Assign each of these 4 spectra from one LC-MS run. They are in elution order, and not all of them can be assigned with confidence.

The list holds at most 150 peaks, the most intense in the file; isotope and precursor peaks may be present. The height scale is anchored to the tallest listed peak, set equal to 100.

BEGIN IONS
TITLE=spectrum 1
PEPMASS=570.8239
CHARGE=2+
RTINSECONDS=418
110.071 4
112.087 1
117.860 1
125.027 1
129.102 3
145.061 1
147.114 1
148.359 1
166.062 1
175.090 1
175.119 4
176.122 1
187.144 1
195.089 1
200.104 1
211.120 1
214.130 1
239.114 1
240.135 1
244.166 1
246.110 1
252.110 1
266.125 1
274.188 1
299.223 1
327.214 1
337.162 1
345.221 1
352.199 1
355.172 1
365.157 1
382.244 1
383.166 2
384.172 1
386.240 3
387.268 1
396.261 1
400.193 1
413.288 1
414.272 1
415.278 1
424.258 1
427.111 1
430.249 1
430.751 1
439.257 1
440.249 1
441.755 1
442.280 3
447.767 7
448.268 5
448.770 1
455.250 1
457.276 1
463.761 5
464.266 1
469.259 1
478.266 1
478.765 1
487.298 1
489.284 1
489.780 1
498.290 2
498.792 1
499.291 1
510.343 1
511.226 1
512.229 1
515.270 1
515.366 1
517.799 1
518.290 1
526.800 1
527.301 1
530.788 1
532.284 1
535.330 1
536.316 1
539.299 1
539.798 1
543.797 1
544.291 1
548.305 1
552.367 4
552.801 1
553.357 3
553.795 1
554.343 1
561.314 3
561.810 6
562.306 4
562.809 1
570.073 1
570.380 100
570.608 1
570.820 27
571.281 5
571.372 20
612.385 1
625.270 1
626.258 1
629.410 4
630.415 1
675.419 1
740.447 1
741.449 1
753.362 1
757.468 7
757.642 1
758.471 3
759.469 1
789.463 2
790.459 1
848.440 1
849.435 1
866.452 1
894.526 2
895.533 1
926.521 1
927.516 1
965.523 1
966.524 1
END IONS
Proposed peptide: SGTHQNKLVR picked at isotope +1
Reliability: secure, 99%
Not ruled out: -
Calculated monoisotopic mass: 1138.6207 Da | Protein match: Calcineurin-like phosphoesterase domain-containing protein (Amuc_1081, B2UR22)
Assignments:
mz,ion
110.07,H immonium
112.09,R-NH3 immonium
145.06,b_2
175.12,y_1
176.12,y_1 iso1
211.12,internal TH-CO
239.11,internal TH
246.11,b_3
266.13,internal HQ
274.19,y_2
355.17,a_4
365.16,b_4-H2O
383.17,b_4
384.17,b_4 iso1
387.27,y_3
439.26,y_7-NH3²⁺
447.77,y_7²⁺
448.27,y_7²⁺ iso1
448.77,y_7²⁺ iso2
489.28,y_8-H2O²⁺
498.29,y_8²⁺
498.79,y_8²⁺ iso1
499.29,y_8²⁺ iso2
511.23,b_5
512.23,b_5 iso1
515.37,y_4
517.80,y_9-H2O²⁺
518.29,y_9-NH3²⁺
526.80,y_9²⁺
527.30,y_9²⁺ iso1
561.31,p-H2O²⁺
561.81,p-NH3²⁺
612.39,y_5-NH3
625.27,b_6
629.41,y_5
630.42,y_5 iso1
740.45,y_6-NH3
741.45,y_6-NH3 iso1
753.36,b_7
757.47,y_6
758.47,y_6 iso1
759.47,y_6 iso2
848.44,b_8-H2O
866.45,b_8
894.53,y_7
895.53,y_7 iso1
965.52,b_9
966.52,b_9 iso1

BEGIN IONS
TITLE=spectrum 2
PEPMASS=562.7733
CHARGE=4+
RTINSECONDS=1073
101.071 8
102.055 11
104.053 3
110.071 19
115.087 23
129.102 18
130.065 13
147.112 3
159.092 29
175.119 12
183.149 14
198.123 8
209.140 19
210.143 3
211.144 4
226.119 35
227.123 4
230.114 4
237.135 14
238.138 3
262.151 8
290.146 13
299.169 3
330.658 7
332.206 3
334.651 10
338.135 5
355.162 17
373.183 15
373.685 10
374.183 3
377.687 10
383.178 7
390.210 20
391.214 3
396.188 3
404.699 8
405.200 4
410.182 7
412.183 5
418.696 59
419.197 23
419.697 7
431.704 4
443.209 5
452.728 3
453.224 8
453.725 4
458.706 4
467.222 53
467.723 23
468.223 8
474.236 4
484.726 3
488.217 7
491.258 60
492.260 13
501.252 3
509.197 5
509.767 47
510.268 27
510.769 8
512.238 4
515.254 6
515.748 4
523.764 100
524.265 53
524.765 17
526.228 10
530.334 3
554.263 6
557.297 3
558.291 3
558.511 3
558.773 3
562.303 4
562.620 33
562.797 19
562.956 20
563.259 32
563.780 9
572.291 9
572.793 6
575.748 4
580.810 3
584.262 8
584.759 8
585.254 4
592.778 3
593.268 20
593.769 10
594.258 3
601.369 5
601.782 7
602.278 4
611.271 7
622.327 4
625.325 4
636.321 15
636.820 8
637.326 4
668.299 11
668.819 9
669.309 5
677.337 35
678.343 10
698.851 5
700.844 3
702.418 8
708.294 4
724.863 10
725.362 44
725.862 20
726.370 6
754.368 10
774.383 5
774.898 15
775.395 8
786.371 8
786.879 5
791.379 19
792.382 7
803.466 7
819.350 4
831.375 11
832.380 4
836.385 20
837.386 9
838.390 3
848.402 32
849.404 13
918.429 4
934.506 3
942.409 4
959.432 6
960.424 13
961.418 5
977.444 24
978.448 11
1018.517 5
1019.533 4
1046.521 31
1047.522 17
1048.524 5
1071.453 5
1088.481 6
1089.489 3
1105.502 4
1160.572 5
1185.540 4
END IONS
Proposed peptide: KGC(+71.04)NHGPAPIPQEGNWTQSR
Reliability: favoured, 70%
Not ruled out: -
Assignments:
mz,ion
101.07,Q immonium
102.06,E immonium
110.07,H immonium
159.09,W immonium
175.12,y_1
183.15,internal PI-CO
198.12,internal PQ-CO
211.14,internal PI
226.12,internal PQ
227.12,internal PQ iso1
230.11,internal TQ
262.15,y_2
330.66,y_5-NH3²⁺
334.65,b_6²⁺
355.16,internal PQE
373.18,y_3-NH3
374.18,y_3-NH3 iso1
383.18,b_7²⁺
390.21,y_3
391.21,y_3 iso1
410.18,b_8-NH3²⁺
412.18,internal PQEG
418.70,b_8²⁺
419.20,b_8²⁺ iso1
419.70,b_8²⁺ iso2
458.71,b_9-NH3²⁺
467.22,b_9²⁺
467.72,b_9²⁺ iso1
468.22,b_9²⁺ iso2
474.24,y_4-NH3
491.26,y_4
492.26,y_4 iso1
515.25,b_10-NH3²⁺
523.76,b_10²⁺
524.27,b_10²⁺ iso1
524.77,b_10²⁺ iso2
526.23,internal PQEGN
558.51,p-NH3⁴⁺
572.29,b_11²⁺
572.79,b_11²⁺ iso1
592.78,y_10-H2O²⁺
601.78,y_10²⁺
611.27,b_5
636.32,b_12²⁺
636.82,b_12²⁺ iso1
637.33,b_12²⁺ iso2
668.30,b_6
677.34,y_5
678.34,y_5 iso1
700.84,b_13²⁺
786.37,b_15²⁺
786.88,b_15²⁺ iso1
791.38,y_6
792.38,y_6 iso1
819.35,b_8-NH3
831.38,y_7-NH3
832.38,y_7-NH3 iso1
836.39,b_8
837.39,b_8 iso1
838.39,b_8 iso2
848.40,y_7
849.40,y_7 iso1
959.43,y_8-H2O
960.42,y_8-NH3
977.44,y_8
978.45,y_8 iso1
1046.52,b_10
1047.52,b_10 iso1
1048.52,b_10 iso2
1088.48,y_9-NH3
1089.49,y_9-NH3 iso1
1105.50,y_9
1185.54,y_10-NH3

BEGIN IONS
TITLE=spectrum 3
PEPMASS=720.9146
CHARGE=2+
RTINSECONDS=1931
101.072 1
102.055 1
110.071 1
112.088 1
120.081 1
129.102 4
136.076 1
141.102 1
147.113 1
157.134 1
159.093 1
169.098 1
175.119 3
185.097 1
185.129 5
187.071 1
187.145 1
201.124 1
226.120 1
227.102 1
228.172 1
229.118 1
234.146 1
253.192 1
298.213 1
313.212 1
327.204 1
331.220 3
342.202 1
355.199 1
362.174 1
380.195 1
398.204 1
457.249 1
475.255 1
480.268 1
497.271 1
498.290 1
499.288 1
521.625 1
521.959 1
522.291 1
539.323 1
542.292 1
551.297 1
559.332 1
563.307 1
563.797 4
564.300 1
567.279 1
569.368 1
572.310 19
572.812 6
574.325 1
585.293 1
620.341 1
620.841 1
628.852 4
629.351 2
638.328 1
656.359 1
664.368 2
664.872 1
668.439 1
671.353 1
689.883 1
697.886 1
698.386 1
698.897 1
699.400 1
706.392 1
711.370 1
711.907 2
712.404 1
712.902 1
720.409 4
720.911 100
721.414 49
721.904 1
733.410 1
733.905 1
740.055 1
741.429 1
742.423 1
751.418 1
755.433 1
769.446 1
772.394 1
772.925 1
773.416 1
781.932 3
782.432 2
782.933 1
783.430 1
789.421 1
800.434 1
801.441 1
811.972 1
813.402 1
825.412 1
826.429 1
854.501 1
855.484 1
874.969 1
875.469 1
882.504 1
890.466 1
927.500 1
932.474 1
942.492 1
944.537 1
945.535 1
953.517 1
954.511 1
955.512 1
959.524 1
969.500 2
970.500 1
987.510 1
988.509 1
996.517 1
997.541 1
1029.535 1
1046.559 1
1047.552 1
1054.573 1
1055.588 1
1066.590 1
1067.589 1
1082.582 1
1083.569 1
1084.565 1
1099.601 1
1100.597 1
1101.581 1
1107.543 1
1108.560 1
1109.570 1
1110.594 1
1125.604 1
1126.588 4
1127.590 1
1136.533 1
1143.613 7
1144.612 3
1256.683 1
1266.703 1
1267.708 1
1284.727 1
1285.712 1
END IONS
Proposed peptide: IAIPSGITEVERR
Reliability: secure, 99%
Not ruled out: -
Calculated monoisotopic mass: 1439.8096 Da | Precursor error: +3.5 ppm | Protein match: Cell shape-determining protein MreB (mreB, B2UP08)
Assignments:
mz,ion
102.06,E immonium
112.09,R-NH3 immonium
157.13,a_2
175.12,y_1
185.13,b_2
201.12,internal EV-CO
229.12,internal EV
298.21,b_3
313.21,y_2-H2O
331.22,y_2
355.20,internal IPSG
480.27,y_8²⁺
539.32,b_6
559.33,y_4
563.31,y_10-H2O²⁺
563.80,y_10-NH3²⁺
564.30,y_10-NH3²⁺ iso1
572.31,y_10²⁺
572.81,y_10²⁺ iso1
620.34,y_11-NH3²⁺
620.84,y_11-NH3²⁺ iso1
628.85,y_11²⁺
629.35,y_11²⁺ iso1
664.37,y_12²⁺
664.87,y_12²⁺ iso1
671.35,y_5-NH3
711.91,p-H2O²⁺
712.40,p-H2O²⁺ iso1
712.90,p-H2O²⁺ iso2
720.91,p²⁺
721.41,p²⁺ iso1
772.39,y_6-NH3
789.42,y_6
942.49,y_8-NH3
959.52,y_8
1029.54,y_9-NH3
1046.56,y_9
1125.60,y_10-H2O
1126.59,y_10-NH3
1127.59,y_10-NH3 iso1
1143.61,y_10
1144.61,y_10 iso1
1266.70,b_12
1267.71,b_12 iso1

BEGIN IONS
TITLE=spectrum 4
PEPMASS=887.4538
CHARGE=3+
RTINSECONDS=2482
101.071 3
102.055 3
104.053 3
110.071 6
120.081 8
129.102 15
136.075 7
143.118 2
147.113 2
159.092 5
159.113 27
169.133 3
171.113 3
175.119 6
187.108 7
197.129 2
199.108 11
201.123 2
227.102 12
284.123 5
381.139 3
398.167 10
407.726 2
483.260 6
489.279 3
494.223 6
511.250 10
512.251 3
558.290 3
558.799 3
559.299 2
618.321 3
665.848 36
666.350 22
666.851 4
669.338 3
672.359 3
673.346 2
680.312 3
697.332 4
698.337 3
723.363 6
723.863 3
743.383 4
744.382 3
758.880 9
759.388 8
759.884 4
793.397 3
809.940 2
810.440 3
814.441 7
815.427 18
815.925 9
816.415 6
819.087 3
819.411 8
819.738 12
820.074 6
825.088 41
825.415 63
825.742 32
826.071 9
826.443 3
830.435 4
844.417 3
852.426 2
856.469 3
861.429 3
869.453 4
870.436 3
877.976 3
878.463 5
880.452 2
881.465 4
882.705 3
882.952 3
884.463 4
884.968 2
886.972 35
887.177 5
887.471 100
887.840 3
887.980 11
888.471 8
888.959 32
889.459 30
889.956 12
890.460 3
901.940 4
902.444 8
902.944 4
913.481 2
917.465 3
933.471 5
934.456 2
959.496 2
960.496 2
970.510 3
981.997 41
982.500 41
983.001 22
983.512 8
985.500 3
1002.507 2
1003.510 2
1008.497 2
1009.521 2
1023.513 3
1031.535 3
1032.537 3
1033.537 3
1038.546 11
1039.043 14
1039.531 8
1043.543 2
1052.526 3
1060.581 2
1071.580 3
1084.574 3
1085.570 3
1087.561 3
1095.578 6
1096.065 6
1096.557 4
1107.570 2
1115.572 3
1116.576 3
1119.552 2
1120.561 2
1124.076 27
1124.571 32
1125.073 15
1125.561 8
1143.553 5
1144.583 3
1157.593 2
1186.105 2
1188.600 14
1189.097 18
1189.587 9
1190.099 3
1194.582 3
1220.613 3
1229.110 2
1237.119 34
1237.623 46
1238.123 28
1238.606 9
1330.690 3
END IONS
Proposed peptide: SVPEGNLWFLADARTGMPVEGGSLR picked at isotope +1
Reliability: secure, 99%
Not ruled out: -
Calculated monoisotopic mass: 2658.3224 Da | Protein match: Alpha-2-macroglobulin domain protein (Amuc_1565, B2ULJ9)
Assignments:
mz,ion
102.06,E immonium
104.05,M immonium
120.08,F immonium
159.09,W immonium
159.11,a_2
169.13,internal VP-CO
175.12,y_1
187.11,b_2
197.13,internal VP
199.11,internal PE-CO
201.12,internal SL
227.10,internal PE
284.12,internal PEG
398.17,internal PEGN
407.73,y_8²⁺
489.28,y_5
511.25,internal PEGNL
512.25,internal PEGNL iso1
618.32,y_6
665.85,y_13²⁺
666.35,y_13²⁺ iso1
666.85,y_13²⁺ iso2
697.33,internal PEGNLW
698.34,internal PEGNLW iso1
723.36,y_14²⁺
723.86,y_14²⁺ iso1
758.88,y_15²⁺
759.39,y_15²⁺ iso1
759.88,y_15²⁺ iso2
814.44,y_8
815.43,y_16²⁺
815.93,y_16²⁺ iso1
825.09,y_23³⁺
880.45,y_17-NH3²⁺
982.00,y_18²⁺
982.50,y_18²⁺ iso1
983.00,y_18²⁺ iso2
1002.51,y_10
1003.51,y_10 iso1
1038.55,y_19²⁺
1039.04,y_19²⁺ iso1
1124.08,y_21²⁺
1124.57,y_21²⁺ iso1
1125.07,y_21²⁺ iso2
1188.60,y_22²⁺
1189.10,y_22²⁺ iso1
1237.12,y_23²⁺
1237.62,y_23²⁺ iso1
1238.12,y_23²⁺ iso2
1330.69,y_13

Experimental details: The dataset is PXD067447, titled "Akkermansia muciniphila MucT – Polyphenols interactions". Organism: Akkermansia muciniphila ATCC BAA-835. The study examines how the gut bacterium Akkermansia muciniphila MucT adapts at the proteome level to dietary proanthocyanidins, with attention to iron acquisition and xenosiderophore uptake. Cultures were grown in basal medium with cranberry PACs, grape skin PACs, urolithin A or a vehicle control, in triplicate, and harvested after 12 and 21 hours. The sample: strain: MucT (ATCC BAA-835); material: cells; medium: basal medium; treatment: vehicle control; time: 21 h. Digestion protease: trypsin. Peptides were fragmented with HCD and the spectra were recorded on Orbitrap Exploris 480.